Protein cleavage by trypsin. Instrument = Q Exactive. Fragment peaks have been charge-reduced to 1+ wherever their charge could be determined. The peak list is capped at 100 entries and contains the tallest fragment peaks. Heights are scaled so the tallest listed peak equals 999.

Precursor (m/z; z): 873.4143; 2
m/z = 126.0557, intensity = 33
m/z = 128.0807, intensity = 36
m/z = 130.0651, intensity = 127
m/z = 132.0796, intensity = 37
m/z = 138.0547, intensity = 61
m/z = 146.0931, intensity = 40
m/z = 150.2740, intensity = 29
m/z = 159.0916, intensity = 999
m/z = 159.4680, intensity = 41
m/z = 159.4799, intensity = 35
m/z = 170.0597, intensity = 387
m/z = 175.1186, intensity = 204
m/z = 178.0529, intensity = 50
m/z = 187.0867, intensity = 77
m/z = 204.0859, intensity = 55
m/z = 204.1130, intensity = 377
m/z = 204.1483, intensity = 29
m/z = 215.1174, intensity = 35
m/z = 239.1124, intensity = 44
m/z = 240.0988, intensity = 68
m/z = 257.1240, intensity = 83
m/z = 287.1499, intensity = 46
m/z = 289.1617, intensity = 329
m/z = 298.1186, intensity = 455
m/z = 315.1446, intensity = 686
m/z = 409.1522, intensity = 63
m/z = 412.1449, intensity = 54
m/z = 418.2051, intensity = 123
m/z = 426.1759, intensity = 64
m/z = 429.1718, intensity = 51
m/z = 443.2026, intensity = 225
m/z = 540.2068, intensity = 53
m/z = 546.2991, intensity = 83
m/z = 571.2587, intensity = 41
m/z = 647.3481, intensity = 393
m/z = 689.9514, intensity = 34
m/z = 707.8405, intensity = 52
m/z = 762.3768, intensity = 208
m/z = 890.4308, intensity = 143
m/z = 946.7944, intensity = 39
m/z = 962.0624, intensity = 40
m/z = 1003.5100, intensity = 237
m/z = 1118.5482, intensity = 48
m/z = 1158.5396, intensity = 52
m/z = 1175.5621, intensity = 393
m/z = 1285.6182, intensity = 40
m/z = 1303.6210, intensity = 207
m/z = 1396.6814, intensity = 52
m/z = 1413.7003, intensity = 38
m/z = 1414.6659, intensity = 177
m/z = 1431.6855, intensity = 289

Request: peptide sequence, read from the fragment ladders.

For the precursor at m/z 873.4143 in charge state 2+, the neutral mass is 1744.814 Da.

y series, C-terminal end first, starting from the mass of water plus a proton (19.018):
y1 175.1186: +156.1008 = R
y2 289.1617: +114.0431 = N
y3 418.2051: +129.0434 = E
y4 546.2991: +128.0940 = K
y5 647.3481: +101.0490 = T
y6 762.3768: +115.0287 = D
y7 890.4308: +128.0540 = Q
y8 1003.5100: +113.0792 = L/I
y9 1118.5482: +115.0382 = D
y10 1175.5621: +57.0139 = G
y11 1303.6210: +128.0589 = Q
y12 1431.6855: +128.0645 = Q
MH+ exceeds the last y ion by 314.14, corresponding to possibly Q + W (order not shown)

b series | from N-terminus | start H+ (1.007):
b2 315.1446: +314.1373 = possibly Q + W (order not shown)
b3 443.2026: +128.0580 = Q
b4 571.2587: +128.0561 = Q

That gives [gap 314.1373]QQGDLQDTKENR; these steps do not settle the rest. L = Leu or Ile.

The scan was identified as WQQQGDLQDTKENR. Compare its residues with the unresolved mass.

314.1373: WQ, 314.138 by calculation
Calculated mass 1744.813 Da; observed 1744.814 Da.

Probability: 99%
Labelled peaks: [(175.1186, "y1"), (289.1617, "y2"), (418.2051, "y3"), (546.2991, "y4"), (647.3481, "y5"), (762.3768, "y6"), (890.4308, "y7"), (1003.5100, "y8"), (1118.5482, "y9"), (1175.5621, "y10"), (1303.6210, "y11"), (1431.6855, "y12"), (315.1446, "b2"), (443.2026, "b3"), (571.2587, "b4"), (1158.5396, "y10-NH3"), (1285.6182, "y11-H2O"), (298.1186, "b2-NH3"), (426.1759, "b3-NH3"), (287.1499, "a2"), (257.1240, "int(QQ)"), (429.1718, "int(QQGD)"), (159.0916, "Imm-W")]